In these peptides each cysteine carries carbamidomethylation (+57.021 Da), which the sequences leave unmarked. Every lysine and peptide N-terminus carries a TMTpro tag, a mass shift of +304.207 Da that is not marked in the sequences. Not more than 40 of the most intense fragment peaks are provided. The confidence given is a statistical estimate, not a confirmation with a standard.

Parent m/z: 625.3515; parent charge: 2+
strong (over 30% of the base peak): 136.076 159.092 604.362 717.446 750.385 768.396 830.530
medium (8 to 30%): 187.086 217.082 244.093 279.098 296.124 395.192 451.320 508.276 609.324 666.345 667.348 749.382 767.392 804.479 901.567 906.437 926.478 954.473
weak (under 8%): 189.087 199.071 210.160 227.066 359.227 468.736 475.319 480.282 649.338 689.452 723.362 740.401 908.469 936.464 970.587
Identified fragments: y2-H2O 244.093, b2 475.319, b3 604.362, a4 689.452, b4 717.446, b5 830.530, b6 901.567, b7-H2O 970.587
Proposed sequence: GLELIASEN (confidence 98%)
Mods: only the fixed ones
Formula: C48[13C]7H93N11[15N]2O19
Matched intensity: 27%
Bond coverage: 5 of 8
Observed mass: 1248.688 Da
Residues the ladder does not order: G1-L2, S7-N9

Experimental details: Organism of origin: Mus musculus. The sample: extract: streptavidin-enriched biotinylated proteins; fraction: fraction 3. Cleavage enzyme: trypsin. Fragmentation type: HCD.